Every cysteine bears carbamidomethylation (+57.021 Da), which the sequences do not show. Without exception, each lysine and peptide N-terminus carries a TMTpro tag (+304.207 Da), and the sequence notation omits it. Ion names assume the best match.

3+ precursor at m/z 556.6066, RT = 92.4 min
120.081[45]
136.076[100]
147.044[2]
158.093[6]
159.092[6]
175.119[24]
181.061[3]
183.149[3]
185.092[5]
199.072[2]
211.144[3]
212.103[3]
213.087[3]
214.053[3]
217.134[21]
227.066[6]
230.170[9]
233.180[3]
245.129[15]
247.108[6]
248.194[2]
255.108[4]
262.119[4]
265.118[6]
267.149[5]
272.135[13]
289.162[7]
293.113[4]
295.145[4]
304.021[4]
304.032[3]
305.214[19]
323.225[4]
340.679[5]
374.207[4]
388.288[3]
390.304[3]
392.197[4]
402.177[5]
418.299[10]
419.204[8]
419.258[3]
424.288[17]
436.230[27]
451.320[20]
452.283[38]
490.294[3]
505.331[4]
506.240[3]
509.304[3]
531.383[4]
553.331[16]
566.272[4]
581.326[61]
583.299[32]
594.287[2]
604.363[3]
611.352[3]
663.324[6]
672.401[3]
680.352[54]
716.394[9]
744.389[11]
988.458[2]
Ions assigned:
immonium F: 120.08
immonium Y: 136.08
y(1)-NH3: 158.09
y(1): 175.12
int(DP-CO): 185.09
int(DP): 213.09
int(PF-CO): 217.13
int(PF): 245.13
int(FN): 262.12
int(EY-CO): 265.12
int(FF-CO): 267.15
y(2)-NH3: 272.14
y(2): 289.16
int(EY): 293.11
int(FF): 295.15
intact tag: 305.21
y(5) 2+: 340.68
int(PFF): 392.20
y(3)-NH3: 419.20
a(1): 424.29
y(3): 436.23
b(1): 452.28
int(PFFN): 506.24
a(2): 553.33
y(4)-NH3: 566.27
b(2): 581.33
y(4): 583.30
y(5)-NH3: 663.32
y(5): 680.35
a(3): 716.39
b(3): 744.39
b(5): 988.46
Putative peptide: FEYEDPFFNR (high)
Modified residues: only the fixed ones
Chemical formula: C73[13C]7H107N15[15N]2O22
Theoretical neutral mass: 1666.7952 Da
Bond coverage: 8 of 9
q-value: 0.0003
Protein: Cytochrome P450 2D26 (Cyp2d26, P10634)
Position in protein: 198-207
Organism: Rattus norvegicus
Precursor neutral mass: 1666.798 Da
Residues whose order the peaks leave open: E4-D5

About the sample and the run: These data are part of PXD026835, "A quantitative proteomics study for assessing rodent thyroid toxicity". Species sampled: Rattus norvegicus. Sample conditions: strain: Wistar (RjHan:WI), male; material: liver; fraction: 1. The proteins underwent trypsin digestion. The spectra come from Q Exactive HF, and fragmentation was by HCD.